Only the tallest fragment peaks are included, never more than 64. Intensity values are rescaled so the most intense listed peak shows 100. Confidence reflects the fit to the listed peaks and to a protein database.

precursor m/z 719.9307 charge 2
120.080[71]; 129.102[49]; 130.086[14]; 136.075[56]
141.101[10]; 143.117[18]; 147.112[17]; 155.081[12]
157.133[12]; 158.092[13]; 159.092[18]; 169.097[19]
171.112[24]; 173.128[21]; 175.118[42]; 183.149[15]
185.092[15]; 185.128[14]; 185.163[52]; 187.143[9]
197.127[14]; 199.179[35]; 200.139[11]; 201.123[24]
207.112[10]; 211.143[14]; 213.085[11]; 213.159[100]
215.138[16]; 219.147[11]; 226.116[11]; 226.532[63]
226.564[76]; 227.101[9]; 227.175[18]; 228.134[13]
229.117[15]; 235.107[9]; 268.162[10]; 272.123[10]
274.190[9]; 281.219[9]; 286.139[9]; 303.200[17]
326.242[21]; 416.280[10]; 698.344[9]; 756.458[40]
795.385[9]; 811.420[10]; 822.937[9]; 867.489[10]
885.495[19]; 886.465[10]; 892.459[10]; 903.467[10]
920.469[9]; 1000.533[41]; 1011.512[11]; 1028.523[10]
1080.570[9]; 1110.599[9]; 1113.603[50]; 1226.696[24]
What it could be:
1) VLILDEPTAALGVK (prob. 0.99)
Molecular formula: C66H115N15O20 | Theoretical neutral mass: 1437.8443 Da | Cleavages seen: 8 of 13 | Neutral mass: 1437.847 Da | Order taken from the database: V1-L2, P7-A10, G12-V13
Assignments:
213.159 → b2
185.163 → a2
1113.603 → y11
129.102 → y1-H2O
1000.533 → y10
756.458 → y8
1226.696 → y12
326.242 → b3
885.495 → y9
147.112 → y1
303.200 → y3
130.086 → y1-NH3
867.489 → y9-H2O
416.280 → y4

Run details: The sample: material: tomb wall material. The protease here was trypsin. The instrument was Orbitrap Exploris 480.